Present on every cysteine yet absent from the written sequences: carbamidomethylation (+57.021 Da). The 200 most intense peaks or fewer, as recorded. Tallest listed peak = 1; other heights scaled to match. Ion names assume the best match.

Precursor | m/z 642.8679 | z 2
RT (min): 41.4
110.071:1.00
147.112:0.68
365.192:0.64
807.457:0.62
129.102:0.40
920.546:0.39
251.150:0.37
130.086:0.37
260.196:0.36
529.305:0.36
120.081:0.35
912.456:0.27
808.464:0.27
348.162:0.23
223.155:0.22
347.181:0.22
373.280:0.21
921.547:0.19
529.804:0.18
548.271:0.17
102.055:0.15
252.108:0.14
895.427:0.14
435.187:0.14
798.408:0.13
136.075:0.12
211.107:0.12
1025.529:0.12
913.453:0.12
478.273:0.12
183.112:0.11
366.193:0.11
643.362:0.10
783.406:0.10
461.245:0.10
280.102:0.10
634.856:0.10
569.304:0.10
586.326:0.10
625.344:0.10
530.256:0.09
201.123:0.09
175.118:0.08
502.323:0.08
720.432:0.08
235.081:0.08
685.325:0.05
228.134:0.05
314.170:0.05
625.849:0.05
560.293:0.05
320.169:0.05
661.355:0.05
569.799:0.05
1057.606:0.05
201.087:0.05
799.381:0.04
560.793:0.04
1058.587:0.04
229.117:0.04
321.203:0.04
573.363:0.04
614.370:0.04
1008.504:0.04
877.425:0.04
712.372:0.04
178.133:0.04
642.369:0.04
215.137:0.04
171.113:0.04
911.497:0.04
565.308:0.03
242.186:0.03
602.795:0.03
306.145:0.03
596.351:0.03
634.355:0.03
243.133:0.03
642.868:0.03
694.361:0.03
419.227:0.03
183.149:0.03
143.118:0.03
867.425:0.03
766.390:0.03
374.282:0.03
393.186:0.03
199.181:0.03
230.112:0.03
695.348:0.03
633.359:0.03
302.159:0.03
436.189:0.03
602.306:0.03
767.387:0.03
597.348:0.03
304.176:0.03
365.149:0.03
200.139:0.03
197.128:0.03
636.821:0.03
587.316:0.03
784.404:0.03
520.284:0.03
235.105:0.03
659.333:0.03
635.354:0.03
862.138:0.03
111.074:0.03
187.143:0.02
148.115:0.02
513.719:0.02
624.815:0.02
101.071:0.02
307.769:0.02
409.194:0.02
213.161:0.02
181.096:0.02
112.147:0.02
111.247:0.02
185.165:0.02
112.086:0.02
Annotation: y1 147.112 | y2 260.196 | y3 373.280 | y4 502.323 | y5 573.363 | y6 720.432 | y7 807.457 | y8 920.546 | y9 1057.606 | y9++ 529.305 | y10++ 586.326 | b2 228.134 | b3 365.192 | b4 478.273 | b5 565.308 | b6 712.372 | b7 783.406 | b8 912.456 | b9 1025.529 | y1-H2O 129.102 | y1-NH3 130.086 | y2-H2O 242.186 | b2-NH3 211.107 | b3-H2O 347.181 | b3-NH3 348.162 | b4-NH3 461.245 | b6-H2O 694.361 | b6-NH3 695.348 | b7-NH3 766.390 | b8-NH3 895.427 | b9-NH3 1008.504 | a2 200.139 | parent-NH3++ 634.355 | parent++ 642.868 | int(LS-H2O) 183.112 | int(AE) 201.087 | int(LS) 201.123 | int(EL-CO) 215.137 | int(HL-CO) 223.155 | int(EL) 243.133 | int(HL) 251.150 | int(NH) 252.108 | int(SFA) 306.145 | int(AEL) 314.170 | int(LSFA) 419.227 | int(SFAE) 435.187 | immonium E 102.055 | immonium H 110.071 | immonium F 120.081 | immonium H M+1 111.074 | y1 M+1 148.115 | b3 M+1 366.193 | y3 M+1 374.282 | int(SFAE) M+1 436.189 | y9++ M+1 529.804 | b7-NH3 M+1 767.387 | b7 M+1 784.404 | y7 M+1 808.464 | b8 M+1 913.453 | y8 M+1 921.547
Proposed sequence: LNHLSFAELLK (0.99)
Modifications: none
Elemental formula: C60H97N15O16
Matched intensity: 78%
Bonds covered: 10 of 10
Protein match: Trafficking protein particle complex subunit 8 (TRAPPC8, Q9Y2L5)
Location: 34-44
Taxon: Homo sapiens
Neutral mass: 1283.721 Da

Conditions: Source organism: Homo sapiens. Conditions of this sample: run type: fraction series; strain: HCCLM3; material: cells; health: hepatocellular carcinoma; method: Q Exactive, data-dependent LC-MS/MS. Method used for fragmentation: HCD.